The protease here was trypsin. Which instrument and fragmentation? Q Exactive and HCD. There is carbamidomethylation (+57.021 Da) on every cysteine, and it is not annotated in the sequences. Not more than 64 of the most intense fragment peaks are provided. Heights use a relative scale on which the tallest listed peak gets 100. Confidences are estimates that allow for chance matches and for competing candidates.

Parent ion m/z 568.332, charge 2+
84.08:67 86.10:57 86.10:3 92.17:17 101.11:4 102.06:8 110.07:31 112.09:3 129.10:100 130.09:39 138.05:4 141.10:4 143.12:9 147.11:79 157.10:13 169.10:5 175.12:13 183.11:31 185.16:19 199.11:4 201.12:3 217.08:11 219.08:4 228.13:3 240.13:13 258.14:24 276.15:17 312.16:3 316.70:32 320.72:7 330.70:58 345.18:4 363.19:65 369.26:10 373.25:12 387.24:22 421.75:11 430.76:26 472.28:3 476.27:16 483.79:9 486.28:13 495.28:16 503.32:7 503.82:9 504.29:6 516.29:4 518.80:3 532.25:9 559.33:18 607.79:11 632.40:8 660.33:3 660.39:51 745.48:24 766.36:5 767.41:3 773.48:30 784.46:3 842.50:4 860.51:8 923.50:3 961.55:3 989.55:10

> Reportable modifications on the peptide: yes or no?
No modification to report.

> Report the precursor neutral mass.
1134.649 Da, calculated as (m/z − 1.00728) × 2.

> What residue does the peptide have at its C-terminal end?
Lysine, symbol K.

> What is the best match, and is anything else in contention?
VLRGPHISEK
Confidence in the match: confident, 99%

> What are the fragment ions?
129.10 (y1-18) | 147.11 (y1) | 84.08 (immonium K-17) | 363.19 (y3) | 330.70 (b6^2) | 86.10 (immonium L/I) | 660.39 (b6) | 130.09 (y1-17) | 183.11 (internal-IS-18) | 110.07 (immonium H) | 773.48 (b7) | 430.76 (b8^2) | 258.14 (y2-18) | 745.48 (a7) | 387.24 (b7^2) | 185.16 (a2) | 559.33 (parent-18^2) | 276.15 (y2) | 476.27 (y4) | 495.28 (b9^2) | 486.28 (b9-18^2) | 421.75 (b8-18^2) | 217.08 (internal-SE) | 989.55 (b9) | 369.26 (b3) | 102.06 (immonium E) | 860.51 (b8) | 632.40 (a6) | 842.50 (b8-18) | 101.11 (immonium K) | 345.18 (y3-18) | 767.41 (y7) | 923.50 (y8) | 961.55 (a9) | 112.09 (immonium R-17) | 518.80 (y9^2) | 201.12 (internal-IS)

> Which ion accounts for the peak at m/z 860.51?
m/z 860.51: b8, the first 8 residues (VLRGPHIS), charge 1+.

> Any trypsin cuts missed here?
Cleavage did not occur after R3; the total is 1.

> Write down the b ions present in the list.
b3, b6, b7, b8 and b9.